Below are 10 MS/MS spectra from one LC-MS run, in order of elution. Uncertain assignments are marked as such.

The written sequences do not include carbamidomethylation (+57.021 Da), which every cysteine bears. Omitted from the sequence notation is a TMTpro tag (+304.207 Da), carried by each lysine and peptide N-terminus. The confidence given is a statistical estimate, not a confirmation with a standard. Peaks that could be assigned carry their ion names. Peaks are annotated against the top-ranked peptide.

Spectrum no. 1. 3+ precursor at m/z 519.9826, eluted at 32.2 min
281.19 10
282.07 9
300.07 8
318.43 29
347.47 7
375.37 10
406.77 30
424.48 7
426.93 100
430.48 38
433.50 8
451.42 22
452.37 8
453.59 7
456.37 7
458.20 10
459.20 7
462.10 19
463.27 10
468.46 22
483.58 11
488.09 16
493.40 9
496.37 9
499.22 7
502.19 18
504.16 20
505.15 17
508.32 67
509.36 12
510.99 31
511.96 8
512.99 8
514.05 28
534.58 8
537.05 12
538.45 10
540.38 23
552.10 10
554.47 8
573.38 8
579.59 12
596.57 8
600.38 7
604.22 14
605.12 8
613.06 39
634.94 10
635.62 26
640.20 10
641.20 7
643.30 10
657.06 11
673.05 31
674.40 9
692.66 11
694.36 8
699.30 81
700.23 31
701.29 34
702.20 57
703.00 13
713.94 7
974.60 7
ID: none found

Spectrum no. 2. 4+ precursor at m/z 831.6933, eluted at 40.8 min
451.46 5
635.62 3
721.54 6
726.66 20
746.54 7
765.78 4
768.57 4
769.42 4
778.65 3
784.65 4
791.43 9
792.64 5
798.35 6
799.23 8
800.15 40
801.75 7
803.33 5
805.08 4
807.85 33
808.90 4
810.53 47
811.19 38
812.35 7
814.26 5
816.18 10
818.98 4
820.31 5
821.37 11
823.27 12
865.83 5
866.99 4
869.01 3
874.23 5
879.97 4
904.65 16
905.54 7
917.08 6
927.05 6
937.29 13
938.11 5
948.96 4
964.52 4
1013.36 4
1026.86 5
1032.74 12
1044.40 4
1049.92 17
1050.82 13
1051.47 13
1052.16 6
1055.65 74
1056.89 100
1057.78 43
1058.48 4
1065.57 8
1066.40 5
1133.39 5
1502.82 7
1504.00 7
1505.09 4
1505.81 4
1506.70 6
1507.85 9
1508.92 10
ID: no peptide assigned

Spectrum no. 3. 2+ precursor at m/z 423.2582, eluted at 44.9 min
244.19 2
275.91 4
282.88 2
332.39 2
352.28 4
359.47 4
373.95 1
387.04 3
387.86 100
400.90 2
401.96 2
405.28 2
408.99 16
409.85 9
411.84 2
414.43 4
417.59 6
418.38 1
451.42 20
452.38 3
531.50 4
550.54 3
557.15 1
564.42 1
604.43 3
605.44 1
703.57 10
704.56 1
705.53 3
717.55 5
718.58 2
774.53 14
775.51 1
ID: unidentified

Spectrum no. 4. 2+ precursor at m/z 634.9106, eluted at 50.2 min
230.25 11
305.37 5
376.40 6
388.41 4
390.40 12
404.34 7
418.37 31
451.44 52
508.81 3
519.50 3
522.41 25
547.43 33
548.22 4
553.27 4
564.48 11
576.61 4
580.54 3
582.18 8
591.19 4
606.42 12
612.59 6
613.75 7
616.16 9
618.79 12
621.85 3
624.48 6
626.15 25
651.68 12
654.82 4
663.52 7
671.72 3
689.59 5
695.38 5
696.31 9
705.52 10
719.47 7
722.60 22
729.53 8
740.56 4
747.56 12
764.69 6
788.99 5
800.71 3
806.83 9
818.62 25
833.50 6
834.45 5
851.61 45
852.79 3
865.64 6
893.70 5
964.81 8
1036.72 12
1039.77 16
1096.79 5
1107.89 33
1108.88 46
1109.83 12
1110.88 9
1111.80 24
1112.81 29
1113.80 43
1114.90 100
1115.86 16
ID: no reliable match

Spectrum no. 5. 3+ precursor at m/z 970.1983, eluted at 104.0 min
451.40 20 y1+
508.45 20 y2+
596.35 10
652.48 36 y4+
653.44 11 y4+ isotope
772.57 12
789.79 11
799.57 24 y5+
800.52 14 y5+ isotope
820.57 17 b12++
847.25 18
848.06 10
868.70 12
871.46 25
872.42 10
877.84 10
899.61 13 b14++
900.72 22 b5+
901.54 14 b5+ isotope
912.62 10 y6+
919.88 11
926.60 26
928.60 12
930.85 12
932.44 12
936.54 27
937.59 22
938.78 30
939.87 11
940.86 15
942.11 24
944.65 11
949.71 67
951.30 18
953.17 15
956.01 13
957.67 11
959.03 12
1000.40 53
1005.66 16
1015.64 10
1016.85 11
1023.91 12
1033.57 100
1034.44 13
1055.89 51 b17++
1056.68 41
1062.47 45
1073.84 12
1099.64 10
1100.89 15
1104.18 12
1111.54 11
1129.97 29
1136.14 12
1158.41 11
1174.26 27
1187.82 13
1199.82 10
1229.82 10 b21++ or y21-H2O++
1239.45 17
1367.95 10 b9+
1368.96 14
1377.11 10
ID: QPQIEPEQIGNTASAQLFGSGK [90%]

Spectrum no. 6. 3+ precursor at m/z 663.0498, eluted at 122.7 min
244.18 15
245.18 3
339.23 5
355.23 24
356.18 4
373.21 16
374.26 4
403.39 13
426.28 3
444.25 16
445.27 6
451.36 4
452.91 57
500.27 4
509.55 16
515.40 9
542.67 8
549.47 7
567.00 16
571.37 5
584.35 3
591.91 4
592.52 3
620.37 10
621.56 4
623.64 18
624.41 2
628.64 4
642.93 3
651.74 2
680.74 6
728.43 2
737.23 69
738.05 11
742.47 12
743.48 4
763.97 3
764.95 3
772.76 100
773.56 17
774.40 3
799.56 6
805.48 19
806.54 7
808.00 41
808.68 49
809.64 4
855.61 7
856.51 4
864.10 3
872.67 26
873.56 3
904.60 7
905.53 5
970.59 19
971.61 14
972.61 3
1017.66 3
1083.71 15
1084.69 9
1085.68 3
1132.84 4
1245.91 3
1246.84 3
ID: unidentified

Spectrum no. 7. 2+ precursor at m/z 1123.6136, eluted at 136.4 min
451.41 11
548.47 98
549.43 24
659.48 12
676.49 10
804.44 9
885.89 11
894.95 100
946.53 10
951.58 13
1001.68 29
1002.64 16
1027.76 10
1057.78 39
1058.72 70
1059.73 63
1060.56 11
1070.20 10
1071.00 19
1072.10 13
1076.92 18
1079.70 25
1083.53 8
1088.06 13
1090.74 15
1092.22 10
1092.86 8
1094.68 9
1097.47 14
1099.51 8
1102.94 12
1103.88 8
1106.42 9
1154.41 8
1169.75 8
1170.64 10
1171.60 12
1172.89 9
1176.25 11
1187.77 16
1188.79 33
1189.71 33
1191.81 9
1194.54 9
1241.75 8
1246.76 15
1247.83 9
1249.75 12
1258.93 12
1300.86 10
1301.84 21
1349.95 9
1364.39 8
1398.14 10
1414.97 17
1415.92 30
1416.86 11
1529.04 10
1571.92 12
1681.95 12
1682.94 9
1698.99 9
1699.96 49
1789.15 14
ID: not identified

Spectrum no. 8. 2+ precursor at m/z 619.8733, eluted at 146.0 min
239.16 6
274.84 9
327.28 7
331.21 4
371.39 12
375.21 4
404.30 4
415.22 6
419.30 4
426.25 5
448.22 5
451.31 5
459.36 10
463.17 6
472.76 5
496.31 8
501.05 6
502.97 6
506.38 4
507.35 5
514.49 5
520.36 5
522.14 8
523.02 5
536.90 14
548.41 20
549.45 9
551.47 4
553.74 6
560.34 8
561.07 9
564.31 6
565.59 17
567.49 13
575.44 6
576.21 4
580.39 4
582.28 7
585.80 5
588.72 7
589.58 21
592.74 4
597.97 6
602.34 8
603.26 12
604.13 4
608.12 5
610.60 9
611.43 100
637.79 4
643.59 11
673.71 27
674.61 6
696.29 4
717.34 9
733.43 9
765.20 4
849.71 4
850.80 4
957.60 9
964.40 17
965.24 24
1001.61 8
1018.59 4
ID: no peptide assigned

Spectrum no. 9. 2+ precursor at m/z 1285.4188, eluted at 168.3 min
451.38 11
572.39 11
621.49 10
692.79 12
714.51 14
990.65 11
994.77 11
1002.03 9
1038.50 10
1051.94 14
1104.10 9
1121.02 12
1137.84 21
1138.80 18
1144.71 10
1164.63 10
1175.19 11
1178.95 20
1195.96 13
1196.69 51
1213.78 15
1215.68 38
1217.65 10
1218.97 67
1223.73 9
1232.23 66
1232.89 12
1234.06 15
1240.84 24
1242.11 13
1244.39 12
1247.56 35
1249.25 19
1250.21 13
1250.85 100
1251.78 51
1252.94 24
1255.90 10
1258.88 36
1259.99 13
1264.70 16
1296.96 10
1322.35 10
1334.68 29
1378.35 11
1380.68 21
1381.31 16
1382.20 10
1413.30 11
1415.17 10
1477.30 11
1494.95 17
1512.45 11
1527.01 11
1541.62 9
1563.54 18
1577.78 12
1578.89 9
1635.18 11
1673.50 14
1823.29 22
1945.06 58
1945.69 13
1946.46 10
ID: not identified

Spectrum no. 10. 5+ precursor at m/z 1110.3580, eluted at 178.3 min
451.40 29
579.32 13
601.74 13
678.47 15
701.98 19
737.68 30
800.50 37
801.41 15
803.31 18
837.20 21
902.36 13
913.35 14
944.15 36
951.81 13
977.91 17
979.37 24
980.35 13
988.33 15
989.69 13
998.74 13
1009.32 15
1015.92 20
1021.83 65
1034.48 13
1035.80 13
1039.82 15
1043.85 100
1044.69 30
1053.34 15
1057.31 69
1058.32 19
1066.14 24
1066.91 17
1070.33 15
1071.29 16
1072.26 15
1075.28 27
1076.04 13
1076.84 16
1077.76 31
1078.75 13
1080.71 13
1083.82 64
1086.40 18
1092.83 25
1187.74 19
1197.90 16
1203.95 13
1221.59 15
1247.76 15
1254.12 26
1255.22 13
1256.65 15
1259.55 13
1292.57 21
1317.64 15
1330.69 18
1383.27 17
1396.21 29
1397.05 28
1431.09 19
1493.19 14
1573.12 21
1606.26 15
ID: not identified

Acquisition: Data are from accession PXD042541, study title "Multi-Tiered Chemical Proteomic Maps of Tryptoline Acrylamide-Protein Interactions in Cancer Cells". Sample from Homo sapiens. Sample details: strain: Ramos; material: cells. Enzyme: trypsin. Acquired with CID fragmentation. Low-resolution MS/MS; allow 0.5 m/z on fragment masses.